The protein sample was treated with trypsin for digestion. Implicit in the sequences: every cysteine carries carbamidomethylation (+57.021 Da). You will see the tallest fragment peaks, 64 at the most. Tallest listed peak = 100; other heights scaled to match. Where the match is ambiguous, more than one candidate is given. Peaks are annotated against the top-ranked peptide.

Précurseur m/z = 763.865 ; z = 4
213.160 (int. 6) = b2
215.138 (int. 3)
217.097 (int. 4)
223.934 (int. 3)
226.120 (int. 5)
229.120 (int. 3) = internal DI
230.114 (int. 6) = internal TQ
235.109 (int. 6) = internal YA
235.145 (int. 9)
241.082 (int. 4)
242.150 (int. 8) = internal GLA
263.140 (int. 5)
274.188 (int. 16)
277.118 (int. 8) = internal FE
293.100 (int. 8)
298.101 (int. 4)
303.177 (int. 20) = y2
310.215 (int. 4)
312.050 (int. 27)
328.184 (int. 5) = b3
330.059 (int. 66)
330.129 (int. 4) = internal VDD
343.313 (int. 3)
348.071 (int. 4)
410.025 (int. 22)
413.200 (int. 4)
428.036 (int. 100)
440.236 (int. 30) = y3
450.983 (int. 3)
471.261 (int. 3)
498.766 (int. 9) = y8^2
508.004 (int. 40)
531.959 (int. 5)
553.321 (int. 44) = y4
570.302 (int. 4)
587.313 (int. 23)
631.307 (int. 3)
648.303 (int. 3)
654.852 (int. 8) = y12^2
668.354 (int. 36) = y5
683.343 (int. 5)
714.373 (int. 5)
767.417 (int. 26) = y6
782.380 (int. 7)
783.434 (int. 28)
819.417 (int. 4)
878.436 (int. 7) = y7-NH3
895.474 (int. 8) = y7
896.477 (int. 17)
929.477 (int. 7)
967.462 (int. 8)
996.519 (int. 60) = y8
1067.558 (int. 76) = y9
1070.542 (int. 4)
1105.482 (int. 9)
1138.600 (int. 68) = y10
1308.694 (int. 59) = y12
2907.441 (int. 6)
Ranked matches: {"IVDDMFETMYAEEGIGLAATQVDIHQR": "strong"}
Modifications: none; Formula: C132H206N34O45S2; Intensity explained: 51%; Bond coverage: 12 of 26; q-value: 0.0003; Precursor neutral mass: 3051.431 Da; Order not fixed by the main ion series: I1-V2, D4-I15, G16-L17, Q26-R27